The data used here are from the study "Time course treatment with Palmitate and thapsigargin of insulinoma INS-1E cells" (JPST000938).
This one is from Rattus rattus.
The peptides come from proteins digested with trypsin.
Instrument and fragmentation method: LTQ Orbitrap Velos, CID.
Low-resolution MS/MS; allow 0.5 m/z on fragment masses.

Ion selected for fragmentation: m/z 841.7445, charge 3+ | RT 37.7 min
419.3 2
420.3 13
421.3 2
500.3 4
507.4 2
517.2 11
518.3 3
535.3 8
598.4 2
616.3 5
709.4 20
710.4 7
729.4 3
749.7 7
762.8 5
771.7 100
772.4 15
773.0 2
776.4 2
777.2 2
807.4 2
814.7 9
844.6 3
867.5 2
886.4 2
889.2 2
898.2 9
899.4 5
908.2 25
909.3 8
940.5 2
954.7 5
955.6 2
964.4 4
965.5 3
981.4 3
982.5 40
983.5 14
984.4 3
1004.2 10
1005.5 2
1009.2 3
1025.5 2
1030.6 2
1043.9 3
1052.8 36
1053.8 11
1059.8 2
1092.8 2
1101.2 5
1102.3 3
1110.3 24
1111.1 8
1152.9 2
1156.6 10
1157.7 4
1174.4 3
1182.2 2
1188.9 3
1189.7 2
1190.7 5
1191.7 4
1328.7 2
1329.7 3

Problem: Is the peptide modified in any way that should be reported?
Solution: Yes, this peptide has an iTRAQ 8-plex tag on the N-terminus.

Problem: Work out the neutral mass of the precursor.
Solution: Taking the proton mass 1.00728 off the m/z and then multiplying by 3 gives 2522.212 Da.

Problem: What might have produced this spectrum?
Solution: (itraq8)-DSSDSADGRATPSENLVPSSAR - 99%

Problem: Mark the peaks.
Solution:
| m/z | ion |
|---|---|
| 517.2 | y5 |
| 616.3 | y6 |
| 729.4 | y7 |
| 1156.6 | y11 |
| 1328.7 | y13 |
| 771.7 | y15++ |
| 908.2 | y18++ |
| 1009.2 | y20++ |
| 507.4 | b2 |
| 709.4 | b4 |
| 867.5 | b6 |
| 982.5 | b7 |
| 776.4 | b13++ |
| 898.2 | b15++ |
| 1004.2 | b17++ |
| 500.3 | y5-NH3 |
| 964.4 | b7-H2O |
| 420.3 | y4 or b1 |
| 1052.8 | b18++ or y21++ |
| 518.3 | y5 M+1 |
| 710.4 | b4 M+1 |
| 983.5 | b7 M+1 |
| 1157.7 | y11 M+1 |

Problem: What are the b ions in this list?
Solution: b2, b4, b6, b7, b13, b15 and b17.